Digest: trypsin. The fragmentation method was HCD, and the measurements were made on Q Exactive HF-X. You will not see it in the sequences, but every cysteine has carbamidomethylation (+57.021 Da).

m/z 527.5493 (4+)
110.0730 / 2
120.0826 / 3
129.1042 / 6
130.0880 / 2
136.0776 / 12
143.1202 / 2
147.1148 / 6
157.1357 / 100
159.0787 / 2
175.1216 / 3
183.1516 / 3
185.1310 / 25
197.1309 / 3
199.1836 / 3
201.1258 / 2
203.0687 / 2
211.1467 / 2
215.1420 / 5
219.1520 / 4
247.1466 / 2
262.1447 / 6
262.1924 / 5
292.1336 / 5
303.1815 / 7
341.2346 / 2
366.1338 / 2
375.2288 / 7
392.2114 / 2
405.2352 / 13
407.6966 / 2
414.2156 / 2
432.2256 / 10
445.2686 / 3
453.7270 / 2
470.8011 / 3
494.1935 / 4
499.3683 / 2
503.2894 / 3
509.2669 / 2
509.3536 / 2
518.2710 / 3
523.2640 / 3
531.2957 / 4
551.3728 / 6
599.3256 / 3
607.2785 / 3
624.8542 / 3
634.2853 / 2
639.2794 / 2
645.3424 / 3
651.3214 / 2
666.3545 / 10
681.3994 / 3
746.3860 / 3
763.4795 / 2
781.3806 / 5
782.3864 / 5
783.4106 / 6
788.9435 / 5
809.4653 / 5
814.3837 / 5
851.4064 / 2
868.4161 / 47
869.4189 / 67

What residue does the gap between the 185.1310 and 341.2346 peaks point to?
Here the gap is 156.1036, a match for arginine (R) with its residue mass of 156.1011.

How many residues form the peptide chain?
It contains 18 residues.

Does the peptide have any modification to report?
No, none to report.

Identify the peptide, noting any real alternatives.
{"ALRPLPDKYHGLTNVEQR": "99%"}

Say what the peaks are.
a2 = 157.1357; b2 = 185.1310; Imm-Y = 136.0776; y3 = 432.2256; y2 = 303.1815; b5 = 551.3728; b14^2+ = 788.9435; int. LT = 215.1420; y4 = 531.2957; y5 = 645.3424; b11^2+ = 624.8542; int. LT-H2O = 197.1309; y1 = 175.1216; b12^2+ = 681.3994; int. PL-CO = 183.1516; y6 = 746.3860; b3 = 341.2346; int. PL = 211.1467; y3-H2O = 414.2156; Imm-H = 110.0730

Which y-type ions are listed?
y1, y2, y3, y4, y5 and y6.

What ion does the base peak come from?
m/z 157.1357 is identified as a2, representing the first 2 residues (AL), charge 1+, minus CO.

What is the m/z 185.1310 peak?
Identity of m/z 185.1310: b2 - the first 2 residues (AL), charge 1+.